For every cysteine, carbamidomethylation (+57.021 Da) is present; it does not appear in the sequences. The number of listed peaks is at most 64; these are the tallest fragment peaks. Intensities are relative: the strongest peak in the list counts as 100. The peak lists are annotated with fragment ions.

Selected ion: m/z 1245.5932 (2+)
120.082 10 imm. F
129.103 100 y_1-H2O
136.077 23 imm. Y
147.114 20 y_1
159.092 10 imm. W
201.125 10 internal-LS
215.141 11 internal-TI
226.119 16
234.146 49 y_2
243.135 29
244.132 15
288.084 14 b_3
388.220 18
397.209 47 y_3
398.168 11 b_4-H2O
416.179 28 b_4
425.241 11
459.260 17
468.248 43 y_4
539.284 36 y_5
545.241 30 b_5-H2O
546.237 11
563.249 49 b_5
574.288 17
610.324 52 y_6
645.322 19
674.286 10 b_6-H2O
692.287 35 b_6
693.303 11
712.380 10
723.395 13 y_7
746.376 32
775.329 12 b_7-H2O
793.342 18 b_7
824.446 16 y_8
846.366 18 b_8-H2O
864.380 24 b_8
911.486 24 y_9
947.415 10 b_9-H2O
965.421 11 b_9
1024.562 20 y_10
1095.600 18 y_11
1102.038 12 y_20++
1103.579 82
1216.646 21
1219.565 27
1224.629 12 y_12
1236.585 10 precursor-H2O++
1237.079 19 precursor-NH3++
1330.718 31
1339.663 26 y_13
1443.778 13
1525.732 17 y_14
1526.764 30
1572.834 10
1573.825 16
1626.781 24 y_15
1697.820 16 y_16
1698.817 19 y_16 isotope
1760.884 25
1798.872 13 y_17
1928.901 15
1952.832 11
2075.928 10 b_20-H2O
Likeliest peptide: N[Deamidated]GDKFETATWDEALSTIAAAYSK 0.98
Mods: deamidation on N1
Calculated monoisotopic mass: 2489.1598 Da
Intensity explained: 66%
Cleavages seen: 20 of 22
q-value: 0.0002
Residues whose order the peaks leave open: N1-D3

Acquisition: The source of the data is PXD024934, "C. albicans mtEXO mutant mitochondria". Origin (species): Candida albicans. Recorded for this sample: material: isolated mitochondria; extract: FASP trypsin digest. Digest: trypsin. Instrument used: LTQ Orbitrap Elite. Fragmentation used: HCD.